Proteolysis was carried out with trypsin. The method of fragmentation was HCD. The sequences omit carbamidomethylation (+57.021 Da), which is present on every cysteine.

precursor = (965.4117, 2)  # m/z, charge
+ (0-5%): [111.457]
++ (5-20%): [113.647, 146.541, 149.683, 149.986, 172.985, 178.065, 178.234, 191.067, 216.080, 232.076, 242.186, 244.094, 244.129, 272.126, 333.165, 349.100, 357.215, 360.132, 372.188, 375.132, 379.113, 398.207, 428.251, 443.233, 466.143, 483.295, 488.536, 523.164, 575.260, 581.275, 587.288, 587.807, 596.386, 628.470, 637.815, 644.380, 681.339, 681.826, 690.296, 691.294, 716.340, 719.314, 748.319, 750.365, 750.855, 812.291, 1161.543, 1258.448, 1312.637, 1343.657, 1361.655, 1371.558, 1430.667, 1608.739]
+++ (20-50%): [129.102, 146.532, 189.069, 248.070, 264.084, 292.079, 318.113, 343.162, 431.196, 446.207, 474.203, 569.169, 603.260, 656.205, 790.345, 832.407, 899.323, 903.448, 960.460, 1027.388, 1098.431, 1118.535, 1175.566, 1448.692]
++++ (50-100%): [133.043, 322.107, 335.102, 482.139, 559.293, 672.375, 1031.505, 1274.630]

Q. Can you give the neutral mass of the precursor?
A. Subtract 1.00728 from the m/z and multiply the result by 2: 1928.809 Da.

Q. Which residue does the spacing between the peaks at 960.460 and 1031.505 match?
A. The separation is 71.045, consistent with alanine (A) at residue mass 71.037.

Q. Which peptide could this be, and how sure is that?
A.
1. IKDAMICAGASGVSSCMGD (very high, 99%)

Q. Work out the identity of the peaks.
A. 191.067 (y2) | 322.107 (y3) | 482.139 (y4) | 569.169 (y5) | 656.205 (y6) | 812.291 (y8) | 899.323 (y9) | 1027.388 (y11) | 1098.431 (y12) | 1258.448 (y13) | 1371.558 (y14) | 242.186 (b2) | 357.215 (b3) | 428.251 (b4) | 559.293 (b5) | 672.375 (b6) | 832.407 (b7) | 903.448 (b8) | 960.460 (b9) | 1031.505 (b10) | 1118.535 (b11) | 1175.566 (b12) | 1274.630 (b13) | 637.815 (b13++) | 1361.655 (b14) | 681.339 (b14++) | 1448.692 (b15) | 1608.739 (b16) | 1343.657 (b14-H2O) | 1430.667 (b15-H2O) | 716.340 (b15-NH3++) | 644.380 (a6) | 189.069 (int(MG)) | 232.076 (int(CA)) | 244.129 (int(KD)) | 248.070 (int(SC)) | 264.084 (int(CM-CO)) | 292.079 (int(CM)) | 318.113 (int(DAM)) | 335.102 (int(SSC)) | 349.100 (int(CMG)) | 360.132 (int(CAGA)) | 379.113 (int(SCM)) | 431.196 (int(DAMI)) | 446.207 (int(KDAM)) | 466.143 (int(SSCM)) | 133.043 (Imm-C(cam))

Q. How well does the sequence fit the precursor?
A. That is an error of -0.6 ppm, since the calculated m/z is 965.4123.

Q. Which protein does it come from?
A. Chymotrypsinogen A (P00766, Bos taurus), residues 176 to 194 (shared; other genes: 1).

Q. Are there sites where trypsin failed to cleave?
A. Yes, 1: after K2.